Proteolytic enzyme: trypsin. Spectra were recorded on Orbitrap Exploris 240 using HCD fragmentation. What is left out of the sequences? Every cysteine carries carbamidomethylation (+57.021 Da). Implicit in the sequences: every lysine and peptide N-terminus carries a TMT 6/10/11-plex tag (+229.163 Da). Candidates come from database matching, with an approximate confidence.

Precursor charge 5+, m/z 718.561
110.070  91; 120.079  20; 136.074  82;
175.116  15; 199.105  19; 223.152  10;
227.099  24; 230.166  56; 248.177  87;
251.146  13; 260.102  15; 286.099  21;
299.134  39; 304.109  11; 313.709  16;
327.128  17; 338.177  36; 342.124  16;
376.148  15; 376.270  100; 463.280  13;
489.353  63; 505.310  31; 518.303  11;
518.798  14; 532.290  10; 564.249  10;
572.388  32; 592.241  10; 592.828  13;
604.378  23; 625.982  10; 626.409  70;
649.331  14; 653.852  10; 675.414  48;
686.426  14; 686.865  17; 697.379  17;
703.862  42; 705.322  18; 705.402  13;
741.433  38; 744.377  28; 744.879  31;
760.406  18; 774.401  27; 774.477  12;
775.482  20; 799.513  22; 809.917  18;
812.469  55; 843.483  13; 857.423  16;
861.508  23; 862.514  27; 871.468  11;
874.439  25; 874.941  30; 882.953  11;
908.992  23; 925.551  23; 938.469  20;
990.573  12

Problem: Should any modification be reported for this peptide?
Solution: No, nothing to report.

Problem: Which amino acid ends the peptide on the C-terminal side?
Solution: K, that is, lysine.

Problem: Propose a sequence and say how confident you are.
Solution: YYQHLYSIHLAEQPEDSTMQLADHIK
Chance of being right: 0.99
Other contenders: none

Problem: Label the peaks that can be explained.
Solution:
  376.270 y(1) +K
  489.353 y(2) +I
  626.409 y(3) +H
  313.709 y(3)²⁺
  741.433 y(4) +D
  812.469 y(5) +A
  925.551 y(6) +L
  463.280 y(6)²⁺
  592.828 y(8)²⁺ +MQ
  686.865 y(10)²⁺ +ST
  744.377 y(11)²⁺ +D
  857.423 y(13)²⁺ +PE
  649.331 b(8)²⁺
  774.401 b(10)²⁺ +HL
  809.917 b(11)²⁺ +A
  874.439 b(12)²⁺ +E
  938.469 b(13)²⁺ +Q
  625.982 b(13)³⁺
  518.303 y(7)-H2O²⁺
  518.798 y(7)-NH3²⁺
  199.105 int(PE-CO)
  223.152 int(HL-CO)
  227.099 int(PE)
  251.146 int(HL)
  260.102 int(MQ)
  286.099 int(DST-H2O)
  304.109 int(DST)
  338.177 int(SIH)
  342.124 int(PED)
  110.070 immonium H
  136.074 immonium Y
  230.166 tag ion
  744.879 y(11)²⁺ iso1
  874.941 b(12)²⁺ iso1